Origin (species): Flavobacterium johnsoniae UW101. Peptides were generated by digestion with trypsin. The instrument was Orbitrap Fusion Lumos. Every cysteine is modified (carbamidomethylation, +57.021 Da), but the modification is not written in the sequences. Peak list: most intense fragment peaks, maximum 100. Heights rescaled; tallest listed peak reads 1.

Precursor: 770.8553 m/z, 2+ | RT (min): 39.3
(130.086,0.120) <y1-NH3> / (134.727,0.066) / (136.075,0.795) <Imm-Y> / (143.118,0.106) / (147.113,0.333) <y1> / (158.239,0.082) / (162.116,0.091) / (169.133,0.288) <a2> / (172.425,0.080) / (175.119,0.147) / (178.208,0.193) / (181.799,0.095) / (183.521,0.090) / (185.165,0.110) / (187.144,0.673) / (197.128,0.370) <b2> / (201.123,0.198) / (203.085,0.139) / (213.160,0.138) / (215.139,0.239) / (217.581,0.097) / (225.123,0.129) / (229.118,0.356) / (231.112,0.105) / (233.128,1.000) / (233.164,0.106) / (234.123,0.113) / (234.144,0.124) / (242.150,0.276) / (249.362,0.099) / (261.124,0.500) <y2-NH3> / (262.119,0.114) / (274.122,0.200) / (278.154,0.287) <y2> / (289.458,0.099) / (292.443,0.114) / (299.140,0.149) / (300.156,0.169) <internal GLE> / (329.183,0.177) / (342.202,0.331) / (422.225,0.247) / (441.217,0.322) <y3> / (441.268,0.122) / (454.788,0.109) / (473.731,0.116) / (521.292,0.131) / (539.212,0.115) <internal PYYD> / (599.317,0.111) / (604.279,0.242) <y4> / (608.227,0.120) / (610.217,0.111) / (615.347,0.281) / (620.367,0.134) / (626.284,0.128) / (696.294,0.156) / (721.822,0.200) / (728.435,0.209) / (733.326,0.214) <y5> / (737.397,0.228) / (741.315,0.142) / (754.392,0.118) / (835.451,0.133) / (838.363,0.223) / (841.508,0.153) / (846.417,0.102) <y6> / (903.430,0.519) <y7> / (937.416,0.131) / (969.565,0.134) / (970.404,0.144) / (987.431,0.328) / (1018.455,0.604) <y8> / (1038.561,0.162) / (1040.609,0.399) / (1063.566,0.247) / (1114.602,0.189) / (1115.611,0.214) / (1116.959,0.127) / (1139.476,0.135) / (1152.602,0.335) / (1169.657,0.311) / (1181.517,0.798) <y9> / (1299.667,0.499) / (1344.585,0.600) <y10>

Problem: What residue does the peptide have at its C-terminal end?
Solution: Lysine [K].

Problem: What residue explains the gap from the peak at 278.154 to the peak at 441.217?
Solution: The observed gap, 163.063, agrees with the residue mass of tyrosine (Y), 163.063.

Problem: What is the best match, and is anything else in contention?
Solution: VPYYDGLEYYMK (near certain)
Likely co-fragmented peptide: TLNFTQDVVVSTSK [z=2] - 215.139 [b2], 234.144 [y2], 329.183 [b3], 422.225 [y4], 521.292 [y5], 1063.566 [y10]